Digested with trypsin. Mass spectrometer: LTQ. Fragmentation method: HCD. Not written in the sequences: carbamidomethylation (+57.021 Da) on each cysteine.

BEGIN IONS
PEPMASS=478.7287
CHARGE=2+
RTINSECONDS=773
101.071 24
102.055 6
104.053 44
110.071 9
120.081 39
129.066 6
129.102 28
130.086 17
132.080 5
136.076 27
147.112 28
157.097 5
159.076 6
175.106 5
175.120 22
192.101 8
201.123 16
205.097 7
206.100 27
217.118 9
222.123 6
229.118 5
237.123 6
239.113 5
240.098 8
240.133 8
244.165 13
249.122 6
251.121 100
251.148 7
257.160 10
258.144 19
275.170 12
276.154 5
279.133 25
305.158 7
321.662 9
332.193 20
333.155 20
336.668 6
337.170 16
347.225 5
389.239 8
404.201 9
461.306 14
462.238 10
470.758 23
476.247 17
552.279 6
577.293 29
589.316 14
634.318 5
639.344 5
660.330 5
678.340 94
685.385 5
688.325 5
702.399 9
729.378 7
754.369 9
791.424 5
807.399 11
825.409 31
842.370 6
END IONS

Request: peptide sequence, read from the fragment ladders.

Given a precursor m/z of 478.7287 and a charge of 2+, the neutral mass equals 955.443 Da.

y ions in order from the C-terminus, measured from water plus a proton (19.018):
y1 175.120: +156.102 = R
y 476.247: +301.127 = a gap, not read here
y 577.293: +101.046 = T
y 678.340: +101.047 = T
y 825.409: +147.069 = F
Gap from the last y ion to MH+: 131.04 = M

Result: MFTT<301.127>R, incomplete where a mass is shown.

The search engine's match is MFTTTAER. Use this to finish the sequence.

TAE accounts for the 301.127 gap (calc. 301.127).
Its calculated mass is 955.443 Da, and the precursor gives 955.443.

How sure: 99%
Peak assignments:
| m/z | ion |
|---|---|
| 102.055 | Imm-E |
| 104.053 | Imm-M |
| 120.081 | Imm-F |
| 175.120 | y1 |
| 249.122 | FT internal |
| 251.121 | a2 |
| 404.201 | y7-18^2 |
| 476.247 | y4 |
| 577.293 | y5 |
| 660.330 | y6-18 |
| 678.340 | y6 |
| 807.399 | y7-18 |
| 825.409 | y7 |